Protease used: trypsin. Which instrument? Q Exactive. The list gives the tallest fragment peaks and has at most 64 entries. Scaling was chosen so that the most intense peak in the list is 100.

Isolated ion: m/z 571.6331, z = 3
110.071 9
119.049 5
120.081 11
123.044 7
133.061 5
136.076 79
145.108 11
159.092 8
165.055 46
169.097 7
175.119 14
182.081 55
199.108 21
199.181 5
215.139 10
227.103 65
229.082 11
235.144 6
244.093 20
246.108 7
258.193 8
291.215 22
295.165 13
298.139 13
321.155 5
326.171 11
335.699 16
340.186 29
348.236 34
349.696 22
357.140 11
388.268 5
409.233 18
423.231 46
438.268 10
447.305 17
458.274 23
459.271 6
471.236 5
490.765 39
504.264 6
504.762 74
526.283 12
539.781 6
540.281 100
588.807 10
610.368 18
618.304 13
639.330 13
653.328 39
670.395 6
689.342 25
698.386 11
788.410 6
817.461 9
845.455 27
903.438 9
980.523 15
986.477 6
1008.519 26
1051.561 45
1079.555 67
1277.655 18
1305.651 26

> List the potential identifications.
#1 (+144.10)-RHPYFYAPELLY	99%

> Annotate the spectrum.
m/z 110.071: immonium H
m/z 120.081: immonium F
m/z 136.076: immonium Y
m/z 145.108: tag ion
m/z 169.097: internal AP
m/z 182.081: y1
m/z 199.108: internal PE-28
m/z 227.103: internal PE
m/z 295.165: y2
m/z 298.139: internal APE
m/z 340.186: internal PEL
m/z 349.696: b4^2+
m/z 423.231: b5^2+
m/z 438.268: b2
m/z 504.762: b6^2+
m/z 540.281: b7^2+
m/z 588.807: b8^2+
m/z 653.328: b9^2+
m/z 670.395: a4
m/z 698.386: b4
m/z 817.461: a5
m/z 845.455: b5
m/z 980.523: a6
m/z 1008.519: b6
m/z 1051.561: a7
m/z 1079.555: b7
m/z 1277.655: a9
m/z 1305.651: b9

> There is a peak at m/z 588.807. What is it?
m/z 588.807: b8^2+, the first 8 residues (RHPYFYAP), charge 2+.

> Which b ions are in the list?
b2, b4, b5, b6, b7, b8 and b9.

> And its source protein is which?
Albumin (Alb, P07724), residues 169 to 180 (shared; other genes: 1).